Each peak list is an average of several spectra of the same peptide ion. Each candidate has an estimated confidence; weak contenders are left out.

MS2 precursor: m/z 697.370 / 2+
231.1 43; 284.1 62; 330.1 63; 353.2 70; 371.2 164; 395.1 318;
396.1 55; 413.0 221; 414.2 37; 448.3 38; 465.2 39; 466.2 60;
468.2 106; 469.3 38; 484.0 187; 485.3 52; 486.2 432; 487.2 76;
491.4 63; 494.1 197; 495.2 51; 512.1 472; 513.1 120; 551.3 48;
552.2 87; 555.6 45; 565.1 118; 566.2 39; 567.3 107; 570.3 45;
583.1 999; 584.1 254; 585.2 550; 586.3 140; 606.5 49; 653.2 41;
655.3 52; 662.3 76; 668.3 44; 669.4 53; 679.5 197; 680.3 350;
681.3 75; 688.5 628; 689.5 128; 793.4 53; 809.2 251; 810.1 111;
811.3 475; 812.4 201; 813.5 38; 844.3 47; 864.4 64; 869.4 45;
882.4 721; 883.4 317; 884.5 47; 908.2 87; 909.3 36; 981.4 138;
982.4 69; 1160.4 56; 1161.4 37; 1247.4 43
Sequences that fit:
1) Q(pyro)ATEVALLVDHSK, probability 99%
Theoretical neutral mass: 1392.7249 Da
Intensity explained: 76%
From protein: Uncharacterized HTH-type transcriptional regulator YdjF (ydjF, P77721)
Location: 199-211
Residues whose order the peaks leave open: Q1-T3
Identified fragments:
231.1 43 ?; 284.1 62 b3; 330.1 63 ?; 353.2 70 ?; 371.2 164 y3; 395.1 318 b4-H2O;
396.1 55 ?; 413.0 221 b4; 414.2 37 ?; 448.3 38 ?; 465.2 39 ?; 466.2 60 ?;
468.2 106 ?; 469.3 38 ?; 484.0 187 a5; 485.3 52 ?; 486.2 432 y4; 487.2 76 y4 iso1;
491.4 63 y9²⁺; 494.1 197 b5-H2O; 495.2 51 ?; 512.1 472 b5; 513.1 120 b5 iso1; 551.3 48 ?;
552.2 87 ?; 555.6 45 ?; 565.1 118 b6-H2O; 566.2 39 ?; 567.3 107 ?; 570.3 45 ?;
583.1 999 b6; 584.1 254 b6 iso1; 585.2 550 y5; 586.3 140 y5 iso1; 606.5 49 ?; 653.2 41 ?;
655.3 52 ?; 662.3 76 ?; 668.3 44 a7; 669.4 53 ?; 679.5 197 ?; 680.3 350 ?;
681.3 75 ?; 688.5 628 precursor-H2O²⁺; 689.5 128 ?; 793.4 53 y7-H2O; 809.2 251 b8; 810.1 111 b8 iso1;
811.3 475 y7; 812.4 201 y7 iso1; 813.5 38 ?; 844.3 47 ?; 864.4 64 y8-H2O; 869.4 45 ?;
882.4 721 y8; 883.4 317 y8 iso1; 884.5 47 ?; 908.2 87 ?; 909.3 36 ?; 981.4 138 y9;
982.4 69 y9 iso1; 1160.4 56 b11; 1161.4 37 b11 iso1; 1247.4 43 b12

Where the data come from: Sample from Escherichia coli. Method used for fragmentation: CID. MS2 resolution: low (0.5 m/z tolerance).